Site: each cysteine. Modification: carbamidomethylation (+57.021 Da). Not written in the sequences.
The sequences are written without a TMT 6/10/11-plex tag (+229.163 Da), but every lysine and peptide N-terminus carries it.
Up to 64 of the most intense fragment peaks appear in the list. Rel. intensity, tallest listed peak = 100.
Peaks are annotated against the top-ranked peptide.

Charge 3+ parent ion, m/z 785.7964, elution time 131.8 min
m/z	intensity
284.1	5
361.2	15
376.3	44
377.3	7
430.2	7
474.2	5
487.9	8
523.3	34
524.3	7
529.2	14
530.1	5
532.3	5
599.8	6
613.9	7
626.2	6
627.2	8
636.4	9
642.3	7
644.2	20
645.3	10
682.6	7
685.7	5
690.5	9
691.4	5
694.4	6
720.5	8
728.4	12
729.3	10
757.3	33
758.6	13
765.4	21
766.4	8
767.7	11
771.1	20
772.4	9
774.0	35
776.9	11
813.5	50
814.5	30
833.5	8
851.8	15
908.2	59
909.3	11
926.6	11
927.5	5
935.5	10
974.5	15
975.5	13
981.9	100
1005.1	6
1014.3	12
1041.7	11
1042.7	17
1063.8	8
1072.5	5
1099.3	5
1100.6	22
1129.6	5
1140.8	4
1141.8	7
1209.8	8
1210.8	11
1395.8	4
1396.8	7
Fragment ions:
mz,ion
690.5,y6
1072.5,y10
1129.6,y11 +G
908.2,y17(2+)
1014.3,y19(2+) +IV
1063.8,b8
613.9,b9(2+) +Y
642.3,b10(2+) +G
833.5,b14(2+)
935.5,b16(2+) +FG
1042.7,b18(2+) +LT
1005.1,y19-H2O(2+)
1209.8,b9-NH3
926.6,b16-H2O(2+)
772.4,y7-NH3 or y15-H2O(2+)
691.4,y6 iso1
Potential peptides: {"VIVRPAVVYGPADVFGLTPR": "70%"}
Measured neutral mass: 2354.367 Da

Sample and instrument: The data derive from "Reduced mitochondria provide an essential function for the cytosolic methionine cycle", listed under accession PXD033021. The sample is from Paratrimastix pyriformis. For digestion, trypsin was used. Peptides were fragmented with CID and the spectra were recorded on Orbitrap Fusion. MS2 resolution: low (0.5 m/z tolerance).